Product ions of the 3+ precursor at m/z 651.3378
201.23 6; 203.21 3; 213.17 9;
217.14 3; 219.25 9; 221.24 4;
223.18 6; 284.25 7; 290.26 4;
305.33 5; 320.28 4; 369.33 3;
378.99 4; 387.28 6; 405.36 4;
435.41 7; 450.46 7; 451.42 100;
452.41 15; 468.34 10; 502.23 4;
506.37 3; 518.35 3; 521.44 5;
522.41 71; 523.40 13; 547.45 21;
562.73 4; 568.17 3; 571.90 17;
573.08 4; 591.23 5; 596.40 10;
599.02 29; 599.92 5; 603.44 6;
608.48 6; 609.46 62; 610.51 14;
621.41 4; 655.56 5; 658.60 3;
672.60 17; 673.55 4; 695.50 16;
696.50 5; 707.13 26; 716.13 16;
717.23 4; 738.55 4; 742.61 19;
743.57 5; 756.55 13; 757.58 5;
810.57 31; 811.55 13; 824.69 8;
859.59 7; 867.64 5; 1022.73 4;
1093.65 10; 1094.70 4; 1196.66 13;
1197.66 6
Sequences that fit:
* (itraq8)-YQVDPDACFSAK(itraq8) (99%)
Molecular formula: C73[13C]14H134N20[15N]2O26S
Calculated monoisotopic mass: 1950.9971 Da
Intensity explained: 75%
Observed mass: 1950.992 Da
Assignments:
y3^2+ 305.33
y1 451.42
y1 13C 452.41
b1 468.34
y2 522.41
b7^2+ 547.45
y8^2+ 571.90
b2 596.40
b8^2+ 599.02
y3 609.46
y3 13C 610.51
b9^2+ 672.60
b3 695.50
b3 13C 696.50
b10-18^2+ 707.13
b10^2+ 716.13
y4-18 738.55
b11-18^2+ 742.61
y4 756.55
y4 13C 757.58
b4 810.57
b4 13C 811.55
y5 859.59
b6 1022.73
b7 1093.65
b7 13C 1094.70
b8 1196.66
b8 13C 1197.66

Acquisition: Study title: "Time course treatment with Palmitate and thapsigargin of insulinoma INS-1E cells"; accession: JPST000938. The analysed material came from Rattus rattus. Recorded for this sample: material: INS-1E insulinoma cells; strain: INS-1E. Digestion: trypsin. Data were collected with CID fragmentation on LTQ Orbitrap Velos. Low-resolution MS/MS; allow 0.5 m/z on fragment masses.